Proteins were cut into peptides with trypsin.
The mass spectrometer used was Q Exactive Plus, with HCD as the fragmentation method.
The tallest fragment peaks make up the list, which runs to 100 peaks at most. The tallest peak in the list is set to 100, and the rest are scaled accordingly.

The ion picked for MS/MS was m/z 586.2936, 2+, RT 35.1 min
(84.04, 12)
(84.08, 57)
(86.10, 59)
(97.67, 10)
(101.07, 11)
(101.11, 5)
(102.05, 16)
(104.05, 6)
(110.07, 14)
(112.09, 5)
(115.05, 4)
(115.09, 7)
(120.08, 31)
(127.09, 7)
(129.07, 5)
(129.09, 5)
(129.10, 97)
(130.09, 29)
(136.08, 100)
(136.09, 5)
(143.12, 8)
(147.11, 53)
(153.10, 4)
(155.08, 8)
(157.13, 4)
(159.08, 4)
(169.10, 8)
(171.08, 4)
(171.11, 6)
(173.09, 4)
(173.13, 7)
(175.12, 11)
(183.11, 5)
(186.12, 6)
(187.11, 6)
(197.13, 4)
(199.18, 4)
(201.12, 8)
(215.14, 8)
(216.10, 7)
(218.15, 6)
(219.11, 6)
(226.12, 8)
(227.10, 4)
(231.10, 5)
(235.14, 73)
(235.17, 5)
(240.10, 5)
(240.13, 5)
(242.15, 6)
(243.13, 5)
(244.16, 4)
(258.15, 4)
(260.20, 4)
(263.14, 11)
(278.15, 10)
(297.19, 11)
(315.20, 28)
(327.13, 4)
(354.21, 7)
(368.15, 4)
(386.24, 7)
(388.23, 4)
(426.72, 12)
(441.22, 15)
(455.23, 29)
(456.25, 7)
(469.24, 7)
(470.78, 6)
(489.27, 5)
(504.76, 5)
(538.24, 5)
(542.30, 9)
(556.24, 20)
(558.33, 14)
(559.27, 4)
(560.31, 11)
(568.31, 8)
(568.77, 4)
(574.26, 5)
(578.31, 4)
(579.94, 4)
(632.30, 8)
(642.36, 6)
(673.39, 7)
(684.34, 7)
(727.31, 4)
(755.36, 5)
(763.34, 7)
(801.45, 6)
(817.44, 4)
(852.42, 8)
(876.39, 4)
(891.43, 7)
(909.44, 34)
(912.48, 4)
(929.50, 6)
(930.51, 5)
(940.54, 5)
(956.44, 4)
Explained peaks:
* 136.08 = immonium Y
* 129.10 = y1-H2O
* 235.14 = a2
* 84.08 = immonium K-NH3
* 147.11 = y1
* 909.44 = y8
* 130.09 = y1-NH3
* 455.23 = y8++
* 556.24 = y4
* 441.22 = y3
* 426.72 = y7++
* 263.14 = b2
* 297.19 = int(PAK)
* 278.15 = y2
* 226.12 = int(GPA)
* 852.42 = y7
* 891.43 = y8-H2O
* 684.34 = y5
* 354.21 = int(GPAK)
* 104.05 = immonium M
* 538.24 = y4-H2O
* 504.76 = y9++
* 101.11 = immonium K
Possible identities:
1. YVGPAKDYMK | 0.99
Error: -1.4 ppm; Matched intensity: 52%; Measured neutral mass: 1170.573 Da; Residues whose order the peaks leave open: P4-A5